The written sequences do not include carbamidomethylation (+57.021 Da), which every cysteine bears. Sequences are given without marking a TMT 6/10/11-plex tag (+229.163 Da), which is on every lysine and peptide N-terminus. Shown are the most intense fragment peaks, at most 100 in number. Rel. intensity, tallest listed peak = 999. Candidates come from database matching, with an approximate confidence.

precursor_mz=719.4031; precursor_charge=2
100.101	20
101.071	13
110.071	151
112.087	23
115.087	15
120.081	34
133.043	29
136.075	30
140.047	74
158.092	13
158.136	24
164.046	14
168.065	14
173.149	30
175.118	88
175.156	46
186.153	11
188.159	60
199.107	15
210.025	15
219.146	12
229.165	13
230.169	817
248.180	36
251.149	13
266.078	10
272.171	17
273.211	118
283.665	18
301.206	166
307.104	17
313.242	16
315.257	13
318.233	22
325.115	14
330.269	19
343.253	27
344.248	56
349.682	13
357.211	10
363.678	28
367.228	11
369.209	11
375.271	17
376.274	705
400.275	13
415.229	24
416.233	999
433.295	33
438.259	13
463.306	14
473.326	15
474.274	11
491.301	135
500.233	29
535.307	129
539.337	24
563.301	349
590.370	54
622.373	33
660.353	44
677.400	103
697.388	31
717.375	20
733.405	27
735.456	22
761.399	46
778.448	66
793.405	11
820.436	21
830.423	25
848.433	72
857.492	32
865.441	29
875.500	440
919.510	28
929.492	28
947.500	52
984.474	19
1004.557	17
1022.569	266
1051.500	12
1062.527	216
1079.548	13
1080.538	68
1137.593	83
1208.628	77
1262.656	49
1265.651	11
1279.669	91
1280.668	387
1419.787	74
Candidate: ADFPTSVDK (confidence 99%)
Modified residues: only the fixed ones
Calculated mass: 1436.7917 Da
Error: -0.0 ppm
Explained intensity: 71%
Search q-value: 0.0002
From protein: Dolichyl-diphosphooligosaccharide--protein glycosyltransferase subunit 2 (NEMVEDRAFT_v1g245416, A7SI16)
Protein's organism: Nematostella vectensis
Measured neutral mass: 1436.792 Da
Peak assignments:
m/z 416.233: b(2)+
m/z 230.169: tag ion
m/z 376.274: y(1)+
m/z 875.500: y(6)+
m/z 563.301: b(3)+
m/z 1022.569: y(7)+
m/z 1062.527: b(8)+
m/z 301.206: b(1)+
m/z 491.301: y(2)+
m/z 535.307: a(3)+
m/z 273.211: a(1)+
m/z 677.400: y(4)+
m/z 1137.593: y(8)+
m/z 848.433: b(6)+
m/z 778.448: y(5)+
m/z 590.370: y(3)+
m/z 947.500: b(7)+
m/z 761.399: b(5)+
m/z 660.353: b(4)+
m/z 120.081: imm(F)
m/z 857.492: y(6)-H2O+
m/z 500.233: internal PTSVD
m/z 929.492: b(7)-H2O+
m/z 919.510: a(7)+
m/z 733.405: a(5)+
m/z 830.423: b(6)-H2O+
m/z 820.436: a(6)+
m/z 1004.557: y(7)-H2O+
m/z 199.107: internal PT
m/z 474.274: y(2)-NH3+

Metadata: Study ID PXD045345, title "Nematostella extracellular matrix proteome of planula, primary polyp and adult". Species of origin: Nematostella vectensis. Sample conditions: material: decellularized mesoglea (extracellular matrix). Protein cleavage by trypsin. Instrument used: Q Exactive.